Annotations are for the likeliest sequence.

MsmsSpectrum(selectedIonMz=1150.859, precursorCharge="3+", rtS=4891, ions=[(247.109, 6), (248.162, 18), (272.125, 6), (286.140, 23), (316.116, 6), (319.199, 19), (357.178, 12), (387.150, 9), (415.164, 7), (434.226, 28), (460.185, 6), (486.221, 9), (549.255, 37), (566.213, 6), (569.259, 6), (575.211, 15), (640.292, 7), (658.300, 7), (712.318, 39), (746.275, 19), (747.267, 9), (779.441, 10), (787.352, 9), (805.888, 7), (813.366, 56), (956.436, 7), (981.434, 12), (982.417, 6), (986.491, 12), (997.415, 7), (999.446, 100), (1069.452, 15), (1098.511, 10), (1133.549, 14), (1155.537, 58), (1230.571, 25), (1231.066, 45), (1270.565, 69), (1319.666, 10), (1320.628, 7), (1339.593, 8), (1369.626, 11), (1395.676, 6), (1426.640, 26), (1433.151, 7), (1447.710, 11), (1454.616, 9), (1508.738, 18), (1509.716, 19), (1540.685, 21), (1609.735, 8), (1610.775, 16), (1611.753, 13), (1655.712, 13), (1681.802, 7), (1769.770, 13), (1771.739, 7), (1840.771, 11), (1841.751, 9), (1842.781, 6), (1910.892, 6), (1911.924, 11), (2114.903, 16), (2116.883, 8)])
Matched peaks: 248.162 -> y2, 319.199 -> y3, 434.226 -> y4, 549.255 -> y5, 712.318 -> y6, 813.366 -> y7, 999.446 -> y8, 1098.511 -> y9, 1155.537 -> y10, 1270.565 -> y11, 1369.626 -> y12, 1426.640 -> y13, 1540.685 -> y14, 1655.712 -> y15, 1769.770 -> y16, 286.140 -> b3, 357.178 -> b4, 486.221 -> b5, 658.300 -> b7, 787.352 -> b8, 986.491 -> b10, 1133.549 -> b11, 1319.666 -> b12, 1447.710 -> b13, 1610.775 -> b14, 805.888 -> b14 2+, 1681.802 -> b15, 1910.892 -> b17, 981.434 -> y8-H2O, 982.417 -> y8-NH3, 2114.903 -> y19-NH3, 569.259 -> b6-H2O, 640.292 -> b7-H2O, 272.125 -> int. GVD, 316.116 -> int. DAE
Peptide matches:
  AVDAETAEKAFK[Carboxymethyl]QYANDNGVDGVWTYDDATK 0.75
Measured neutral mass: 3449.555 Da

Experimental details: Organism of origin: Plasmodium falciparum 3D7. Experimental condition: strain: 3D7. Proteins were digested with trypsin. Acquired on Q Exactive HF-X with HCD.